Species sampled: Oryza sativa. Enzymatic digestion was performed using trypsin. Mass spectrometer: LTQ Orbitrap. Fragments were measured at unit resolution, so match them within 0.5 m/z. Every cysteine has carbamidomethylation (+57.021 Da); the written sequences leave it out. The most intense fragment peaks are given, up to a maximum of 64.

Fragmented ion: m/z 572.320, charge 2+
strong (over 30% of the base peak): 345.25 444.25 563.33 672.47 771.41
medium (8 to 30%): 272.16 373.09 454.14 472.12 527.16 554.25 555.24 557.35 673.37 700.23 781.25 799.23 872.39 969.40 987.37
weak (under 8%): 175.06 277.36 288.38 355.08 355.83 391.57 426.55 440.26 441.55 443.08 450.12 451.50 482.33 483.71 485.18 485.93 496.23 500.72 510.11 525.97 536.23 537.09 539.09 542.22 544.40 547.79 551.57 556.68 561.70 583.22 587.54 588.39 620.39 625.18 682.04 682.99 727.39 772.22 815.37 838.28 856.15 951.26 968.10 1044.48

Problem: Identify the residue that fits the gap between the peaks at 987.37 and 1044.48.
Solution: The residue mass of glycine (G) is 57.02, which matches the gap of 57.11.

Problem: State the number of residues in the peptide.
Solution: Residues: 11.

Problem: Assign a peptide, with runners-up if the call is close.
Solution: VGDTVDIVGIR, 0.99

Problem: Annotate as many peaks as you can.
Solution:
mz,ion
175.06,y1
345.25,y3
444.25,y4
557.35,y5
672.47,y6
771.41,y7
872.39,y8
987.37,y9
1044.48,y10
272.16,b3
373.09,b4
472.12,b5
700.23,b7
799.23,b8
969.40,b10
355.08,b4-H2O
454.14,b5-H2O
781.25,b8-H2O
838.28,b9-H2O
563.33,precursor-H2O++
673.37,y6 isotope
772.22,y7 isotope

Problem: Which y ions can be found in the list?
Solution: y1, y3, y4, y5, y6, y7, y8, y9 and y10.

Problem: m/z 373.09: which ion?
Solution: The peak at m/z 373.09 is the ion b4, which here means the first 4 residues (VGDT), charge 1+.